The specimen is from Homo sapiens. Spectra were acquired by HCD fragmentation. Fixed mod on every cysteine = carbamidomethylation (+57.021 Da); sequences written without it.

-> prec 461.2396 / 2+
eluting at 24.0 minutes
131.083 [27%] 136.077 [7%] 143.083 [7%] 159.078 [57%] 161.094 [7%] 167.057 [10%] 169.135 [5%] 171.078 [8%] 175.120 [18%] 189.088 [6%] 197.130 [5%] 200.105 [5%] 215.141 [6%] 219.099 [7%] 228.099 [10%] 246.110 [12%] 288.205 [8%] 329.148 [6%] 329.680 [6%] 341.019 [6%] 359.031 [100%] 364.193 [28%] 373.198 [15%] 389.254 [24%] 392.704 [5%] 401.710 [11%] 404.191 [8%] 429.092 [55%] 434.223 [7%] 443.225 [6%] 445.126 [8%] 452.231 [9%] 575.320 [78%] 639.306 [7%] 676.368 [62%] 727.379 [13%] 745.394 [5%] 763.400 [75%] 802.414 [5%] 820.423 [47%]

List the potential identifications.
  TGSTDATIR [confident, 99%]

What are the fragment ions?
m/z 575.320: y5
m/z 763.400: y7
m/z 676.368: y6
m/z 159.078: b2
m/z 820.423: y8
m/z 131.083: a2
m/z 389.254: y3
m/z 175.120: y1
m/z 373.198: y7-H2O 2+
m/z 246.110: b3
m/z 401.710: y8-H2O 2+
m/z 228.099: b3-H2O
m/z 452.231: p-H2O 2+
m/z 288.205: y2
m/z 171.078: internal ST-H2O
m/z 161.094: internal ST-CO
m/z 329.148: b4-H2O
m/z 189.088: internal ST
m/z 329.680: y6-H2O 2+
m/z 215.141: internal TI
m/z 745.394: y7-H2O
m/z 802.414: y8-H2O
m/z 197.130: internal TI-H2O

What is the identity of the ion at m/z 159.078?
That peak, m/z 159.078, is b2: the first 2 residues (TG), charge 1+.

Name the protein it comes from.
WD repeat-containing protein 86 (WDR86, Q86TI4), residues 210 to 218.